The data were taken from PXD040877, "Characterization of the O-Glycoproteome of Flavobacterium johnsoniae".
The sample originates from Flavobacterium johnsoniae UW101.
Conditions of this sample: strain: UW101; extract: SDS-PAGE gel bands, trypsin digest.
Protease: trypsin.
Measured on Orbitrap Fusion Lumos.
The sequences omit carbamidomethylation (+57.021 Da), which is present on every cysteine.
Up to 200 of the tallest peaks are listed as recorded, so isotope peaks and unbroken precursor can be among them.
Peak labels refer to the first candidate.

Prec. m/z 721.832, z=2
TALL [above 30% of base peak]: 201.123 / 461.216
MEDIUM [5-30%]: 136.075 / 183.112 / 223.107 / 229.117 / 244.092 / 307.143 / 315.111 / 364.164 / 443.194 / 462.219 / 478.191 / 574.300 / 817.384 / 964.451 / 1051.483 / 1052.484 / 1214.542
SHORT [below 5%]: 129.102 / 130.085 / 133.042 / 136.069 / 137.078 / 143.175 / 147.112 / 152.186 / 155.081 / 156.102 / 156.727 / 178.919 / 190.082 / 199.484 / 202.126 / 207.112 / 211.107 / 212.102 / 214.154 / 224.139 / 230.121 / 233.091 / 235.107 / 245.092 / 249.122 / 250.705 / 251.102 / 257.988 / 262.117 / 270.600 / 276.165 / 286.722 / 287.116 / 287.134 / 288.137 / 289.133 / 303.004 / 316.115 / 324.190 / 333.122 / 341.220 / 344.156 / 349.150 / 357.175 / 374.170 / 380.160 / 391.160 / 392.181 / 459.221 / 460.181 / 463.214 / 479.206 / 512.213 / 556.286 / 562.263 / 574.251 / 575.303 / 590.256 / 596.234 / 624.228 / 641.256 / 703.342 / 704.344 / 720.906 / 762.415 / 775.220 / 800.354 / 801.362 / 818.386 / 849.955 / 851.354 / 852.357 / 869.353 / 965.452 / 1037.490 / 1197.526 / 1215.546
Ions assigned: y_1 +K = 147.112, y_2 +C = 307.143, y_3 +G = 364.164, y_4 +P = 461.216, y_5 +I = 574.300, y_6 +E = 703.342, y_7 +N = 817.384, y_8 +F = 964.451, y_9 +S = 1051.483, y_10 +Y = 1214.542, b_2 +EV = 229.117, b_3 +Y = 392.181, y_1-H2O = 129.102, y_1-NH3 = 130.085, y_2-H2O = 289.133, y_7-NH3 = 800.354, y_10-NH3 = 1197.526, b_2-H2O = 211.107, b_3-H2O = 374.170, b_7-H2O = 851.354, a_2 = 201.123, int(PG) = 155.081, int(SF-CO) = 207.112, int(YS-CO) = 223.107, int(YS-H2O) = 233.091, int(SF) = 235.107, int(NE) = 244.092, int(YS) = 251.102, int(FN) = 262.117, int(PGC) = 315.111, int(SFN) = 349.150, int(NEI) = 357.175, int(FNE) = 391.160, int(SFNE) = 478.191, int(YSFN) = 512.213, imm(C(cam)) = 133.042, imm(Y) = 136.075, imm(Y) M+1 = 137.078, a_2 M+1 = 202.126, b_2 M+1 = 230.121, int(PGC) M+1 = 316.115, y_4 M+1 = 462.219, y_5 M+1 = 575.303, y_6 M+1 = 704.344, y_7-NH3 M+1 = 801.362, y_7 M+1 = 818.386, b_7-H2O M+1 = 852.357, y_8 M+1 = 965.452, y_9 M+1 = 1052.484, y_10 M+1 = 1215.546
Rank 1: EVYSFNEIPGCK
Confidence: almost certain, 99%
Alternatives: n/a
Elemental formula: C64H95N15O21S
Monoisotopic mass: 1441.6548 Da
Intensity explained: 84%
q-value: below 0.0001
Source protein: AMP-dependent synthetase and ligase (Fjoh_4728, A5FAN8)
Position in protein: 134-145
Neutral mass: 1441.649 Da